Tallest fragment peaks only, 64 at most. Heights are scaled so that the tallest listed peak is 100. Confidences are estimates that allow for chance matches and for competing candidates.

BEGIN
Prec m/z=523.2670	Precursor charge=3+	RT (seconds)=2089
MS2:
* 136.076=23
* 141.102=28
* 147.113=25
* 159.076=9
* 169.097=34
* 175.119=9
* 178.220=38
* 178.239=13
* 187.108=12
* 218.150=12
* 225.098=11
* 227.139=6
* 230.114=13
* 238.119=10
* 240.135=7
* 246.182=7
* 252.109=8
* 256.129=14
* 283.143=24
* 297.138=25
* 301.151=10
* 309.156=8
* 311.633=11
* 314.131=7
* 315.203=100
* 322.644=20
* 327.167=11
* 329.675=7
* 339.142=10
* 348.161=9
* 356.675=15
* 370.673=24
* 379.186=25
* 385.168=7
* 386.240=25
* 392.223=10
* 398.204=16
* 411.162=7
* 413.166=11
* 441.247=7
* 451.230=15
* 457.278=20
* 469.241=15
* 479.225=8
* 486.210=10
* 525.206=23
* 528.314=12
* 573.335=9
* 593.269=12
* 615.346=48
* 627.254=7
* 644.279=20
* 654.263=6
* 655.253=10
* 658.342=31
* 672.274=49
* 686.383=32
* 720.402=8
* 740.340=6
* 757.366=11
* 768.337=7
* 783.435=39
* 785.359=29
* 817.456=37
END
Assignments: 147.113 y1 +K | 218.150 y2 +A | 315.203 y3 +P | 386.240 y4 +A | 457.278 y5 +A | 528.314 y6 +A | 615.346 y7 +S | 686.383 y8 +A | 783.435 y9 +P | 392.223 y9 2+ | 411.162 b4 | 525.206 b5 +N | 672.274 b6 +F | 785.359 b7 +L | 654.263 b6-H2O | 655.253 b6-NH3 | 768.337 b7-NH3 | 159.076 a2 | 644.279 a6 | 757.366 a7 | 141.102 int. PA-CO | 169.097 int. PA | 225.098 int. SH | 230.114 int. ASA | 238.119 int. PAS-H2O | 240.135 int. AAP | 252.109 int. HN | 256.129 int. PAS | 301.151 int. ASAA | 327.167 int. PASA | 339.142 int. SHN | 398.204 int. PASAA | 469.241 int. PASAAA | 486.210 int. SHNF
Suggested sequence: GESHNFLPASAAAPAK (99%)
PTMs: none
Molecular formula: C69H106N20O22
Calculated monoisotopic mass: 1566.7791 Da
Precursor mass error: +0.1 ppm
Share of listed intensity explained: 61%
Bonds covered: 12 of 15
Measured neutral mass: 1566.779 Da
Peptide ends: one end was not made by the enzyme
Residues the ladder does not order: G1-H4

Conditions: Organism: Arabidopsis thaliana. The sample: strain: Col-0; method: IP-MS, 140 min gradient, Orbitrap. enzyme=trypsin. The fragmentation method was HCD.